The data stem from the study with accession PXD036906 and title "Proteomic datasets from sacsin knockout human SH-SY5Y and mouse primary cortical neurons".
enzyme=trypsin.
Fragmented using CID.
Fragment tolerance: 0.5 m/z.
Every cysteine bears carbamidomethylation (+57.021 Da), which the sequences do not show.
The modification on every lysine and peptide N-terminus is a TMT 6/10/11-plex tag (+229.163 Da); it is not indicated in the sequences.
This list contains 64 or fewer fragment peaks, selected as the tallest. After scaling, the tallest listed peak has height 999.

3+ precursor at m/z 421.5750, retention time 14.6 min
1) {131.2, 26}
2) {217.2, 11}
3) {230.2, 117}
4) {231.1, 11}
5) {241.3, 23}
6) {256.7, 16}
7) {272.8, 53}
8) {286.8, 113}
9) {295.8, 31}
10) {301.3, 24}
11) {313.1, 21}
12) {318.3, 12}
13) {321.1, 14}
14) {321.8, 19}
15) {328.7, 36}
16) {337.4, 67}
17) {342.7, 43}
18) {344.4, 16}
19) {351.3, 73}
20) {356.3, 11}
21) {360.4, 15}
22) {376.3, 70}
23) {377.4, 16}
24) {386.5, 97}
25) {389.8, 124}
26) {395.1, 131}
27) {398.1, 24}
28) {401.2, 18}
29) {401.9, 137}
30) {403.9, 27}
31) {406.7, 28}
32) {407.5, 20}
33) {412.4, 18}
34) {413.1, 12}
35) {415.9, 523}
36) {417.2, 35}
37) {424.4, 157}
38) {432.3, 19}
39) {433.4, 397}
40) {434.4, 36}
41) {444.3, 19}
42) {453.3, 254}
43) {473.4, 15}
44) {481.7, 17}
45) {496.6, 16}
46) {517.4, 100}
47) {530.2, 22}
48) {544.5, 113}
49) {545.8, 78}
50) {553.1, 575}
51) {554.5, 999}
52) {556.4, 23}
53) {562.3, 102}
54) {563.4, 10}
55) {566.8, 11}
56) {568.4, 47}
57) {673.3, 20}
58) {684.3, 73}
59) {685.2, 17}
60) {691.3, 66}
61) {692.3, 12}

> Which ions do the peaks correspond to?
376.3 = y1 +K; 433.4 = y2 +G; 562.3 = y3 +E; 691.3 = y4 +E; 424.4 = y5²⁺ +R; 301.3 = b1 +A; 286.8 = b3²⁺ +DR; 351.3 = b4²⁺ +E; 544.5 = a3 or y3-H2O; 377.4 = y1 iso1; 434.4 = y2 iso1; 563.4 = y3 iso1; 692.3 = y4 iso1

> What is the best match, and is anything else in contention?
ADREEGK, 99%

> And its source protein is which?
Polyglutamine-binding protein 1 (Pqbp1, Q91VJ5), residues 166 to 172.

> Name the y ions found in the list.
y1, y2, y3, y4 and y5.

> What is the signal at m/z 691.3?
Ion: y4. m/z: 691.3. Corresponds to the last 4 residues (EEGK), charge 1+.